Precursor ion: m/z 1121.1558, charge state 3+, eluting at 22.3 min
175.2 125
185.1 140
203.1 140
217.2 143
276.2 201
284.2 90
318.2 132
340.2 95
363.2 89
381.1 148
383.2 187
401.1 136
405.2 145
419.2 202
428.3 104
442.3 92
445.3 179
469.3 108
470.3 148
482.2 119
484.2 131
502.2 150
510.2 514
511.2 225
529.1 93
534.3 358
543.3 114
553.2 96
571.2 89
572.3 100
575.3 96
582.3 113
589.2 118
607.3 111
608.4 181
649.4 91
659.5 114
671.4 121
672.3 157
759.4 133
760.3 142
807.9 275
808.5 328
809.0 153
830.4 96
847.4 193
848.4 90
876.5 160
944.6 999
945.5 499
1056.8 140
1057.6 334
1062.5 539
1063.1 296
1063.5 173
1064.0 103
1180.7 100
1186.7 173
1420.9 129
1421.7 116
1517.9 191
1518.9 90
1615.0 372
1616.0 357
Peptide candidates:
  SDDTTSTSAADDAPPGEEPPPHELPPTDEETR (confidence 0.99)
Elemental formula: C138H209N37O61
Precursor mass error: +2.0 ppm
Intensity explained: 52%
Cleavages seen: 17 of 31
Order taken from the database: S1-D2, T5-S6, T7-A13, P14-E18, P21-H22, P26-T27
Labelled peaks:
y8	944.6
y19^2	1062.5
y8 13C	945.5
y14	1615.0
y4	534.3
y14 13C	1616.0
y9	1057.6
b4	419.2
y2	276.2
y7	847.4
y13	1517.9
y10	1186.7
b5-18	502.2
y3	405.2
b2	203.1
b2-18	185.1
b4-18	401.1
y13^2	759.4
b3	318.2
y12	1420.9
y1	175.2
b6-18	589.2
b6	607.3
y7-17	830.4
y5	649.4
y13 13C	1518.9

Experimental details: The sample originates from Apis mellifera. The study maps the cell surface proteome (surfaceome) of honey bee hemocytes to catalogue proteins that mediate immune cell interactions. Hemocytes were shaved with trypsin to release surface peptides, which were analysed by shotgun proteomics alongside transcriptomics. Sample details: material: hemocytes; extract: cell-surface tryptic shaving peptides. Digestion was done with trypsin. The measurements used Orbitrap Exploris 240 as the mass spectrometer and HCD for fragmentation. Low-resolution MS/MS; allow 0.5 m/z on fragment masses.